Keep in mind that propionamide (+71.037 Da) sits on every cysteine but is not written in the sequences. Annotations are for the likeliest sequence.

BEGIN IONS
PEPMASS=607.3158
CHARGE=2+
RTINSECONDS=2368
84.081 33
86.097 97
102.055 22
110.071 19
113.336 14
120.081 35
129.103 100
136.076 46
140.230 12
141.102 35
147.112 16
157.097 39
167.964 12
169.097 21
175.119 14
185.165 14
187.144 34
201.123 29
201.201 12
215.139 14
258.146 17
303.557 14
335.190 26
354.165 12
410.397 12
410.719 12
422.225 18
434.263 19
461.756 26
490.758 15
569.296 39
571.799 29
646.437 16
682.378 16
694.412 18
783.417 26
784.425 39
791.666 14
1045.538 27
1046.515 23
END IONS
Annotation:
- y1-18, 129.103
- imm L/I, 86.097
- y5, 569.296
- imm F, 120.081
- imm K-17, 84.081
- y3, 335.190
- y4, 422.225
- y1, 147.112
- y6, 682.378
Peptide: KNAMSLFSSTK
Reliability: 85%
Could also be: something unlisted, probability 15%
Modifications: none
Calculated mass: 1212.6173 Da
Precursor mass error: -0.2 ppm
Intensity explained: 37%
Bond coverage: 5 of 10
Protein match: Mediator of RNA polymerase II transcription subunit 13 (MED13L, A0AAA9T6T6)
Measured neutral mass: 1212.617 Da
Order not fixed by the main ion series: K1-S5, S9-T10

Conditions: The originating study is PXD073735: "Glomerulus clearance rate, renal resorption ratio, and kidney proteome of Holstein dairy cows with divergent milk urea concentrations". Origin (species): Bos taurus. Conditions of this sample: strain: German Holstein; material: kidney cortex and medulla; medium: total mixed ration, 15% crude protein. The proteins had been digested by trypsin. What were the spectra measured on? Q Exactive HF.